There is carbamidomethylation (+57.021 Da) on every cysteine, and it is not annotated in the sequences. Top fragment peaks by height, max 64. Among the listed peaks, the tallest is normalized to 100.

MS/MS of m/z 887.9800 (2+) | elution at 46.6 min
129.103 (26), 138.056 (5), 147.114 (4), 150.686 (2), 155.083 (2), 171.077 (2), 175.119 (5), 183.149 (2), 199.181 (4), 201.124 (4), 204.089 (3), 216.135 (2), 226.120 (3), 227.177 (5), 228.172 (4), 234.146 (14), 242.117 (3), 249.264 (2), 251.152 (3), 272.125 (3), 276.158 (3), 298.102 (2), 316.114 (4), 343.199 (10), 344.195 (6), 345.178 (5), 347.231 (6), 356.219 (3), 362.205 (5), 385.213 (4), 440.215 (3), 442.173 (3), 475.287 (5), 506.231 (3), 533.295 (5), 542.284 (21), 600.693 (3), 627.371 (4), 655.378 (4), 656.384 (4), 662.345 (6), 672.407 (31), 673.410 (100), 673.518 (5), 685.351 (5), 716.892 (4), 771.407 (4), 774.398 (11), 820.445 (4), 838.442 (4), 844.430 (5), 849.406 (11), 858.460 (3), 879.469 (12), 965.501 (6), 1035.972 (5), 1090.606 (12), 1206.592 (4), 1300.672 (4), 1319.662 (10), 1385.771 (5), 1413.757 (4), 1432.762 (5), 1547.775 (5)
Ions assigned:
ion	m/z
y1	147.114
y2	234.146
y3	362.205
y4	475.287
y9	1090.606
y11	1319.662
y12	1432.762
y12²⁺	716.892
y13	1547.775
y13²⁺	774.398
y14²⁺	838.442
b2	228.172
b3	343.199
b6	685.351
b11	1300.672
b12	1413.757
b13²⁺	771.407
y1-H2O	129.103
y2-H2O	216.135
y3-H2O	344.195
y3-NH3	345.178
precursor-NH3²⁺	879.469
Matches: {"VKDINDNRPTFLQSK": "very strong, 99%"}
Mass error: +4.6 ppm
Explained intensity: 35%
Bonds covered: 9 of 14
Protein match: Cadherin-17 (CDH17, Q12864)
Location: 116-130
Protein's organism: Homo sapiens
Precursor neutral mass: 1773.945 Da
Order not shown by the fragments: N5-D6, N7-F11

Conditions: The sample under study is from Homo sapiens. The peptides come from proteins digested with trypsin. Spectra were acquired by HCD fragmentation.